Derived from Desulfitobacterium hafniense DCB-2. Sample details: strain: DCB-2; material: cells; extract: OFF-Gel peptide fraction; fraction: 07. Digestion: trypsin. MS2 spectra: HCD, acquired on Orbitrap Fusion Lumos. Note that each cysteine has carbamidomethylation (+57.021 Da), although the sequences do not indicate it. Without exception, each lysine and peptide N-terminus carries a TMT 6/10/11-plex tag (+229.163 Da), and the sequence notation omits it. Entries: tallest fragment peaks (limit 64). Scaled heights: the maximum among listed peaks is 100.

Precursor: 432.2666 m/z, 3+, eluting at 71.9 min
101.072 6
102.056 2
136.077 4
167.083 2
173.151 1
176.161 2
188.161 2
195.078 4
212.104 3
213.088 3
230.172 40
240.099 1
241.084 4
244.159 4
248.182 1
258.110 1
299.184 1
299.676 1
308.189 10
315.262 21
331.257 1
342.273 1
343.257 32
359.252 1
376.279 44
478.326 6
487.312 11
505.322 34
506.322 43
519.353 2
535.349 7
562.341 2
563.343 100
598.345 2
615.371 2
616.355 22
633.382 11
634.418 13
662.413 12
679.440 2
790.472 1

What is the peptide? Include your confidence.
IYGVQEK
Confidence in the match: confident
Alternative assignments: none

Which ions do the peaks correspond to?
b3 (563.343); y1 (376.279); b2 (506.322); tag ion (230.172); y2 (505.322); b1 (343.257); y3-17 (616.355); a1 (315.262); a4 (634.418); b4 (662.413); y2-18 (487.312); y3 (633.382); y3-18^2 (308.189); a3 (535.349); immonium Q (101.072); a2 (478.326); immonium Y (136.077); y2-18^2 (244.159); immonium E (102.056); y3-18 (615.371); internal QE-18 (240.099); b5 (790.472); internal QE (258.110); y1-17 (359.252)

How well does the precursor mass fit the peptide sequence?
The calculated m/z equals 432.2639; accordingly, the error equals +6.3 ppm.

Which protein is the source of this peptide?
Small ribosomal subunit protein uS4 (rpsD, B8G1Z3), residues 67 to 73.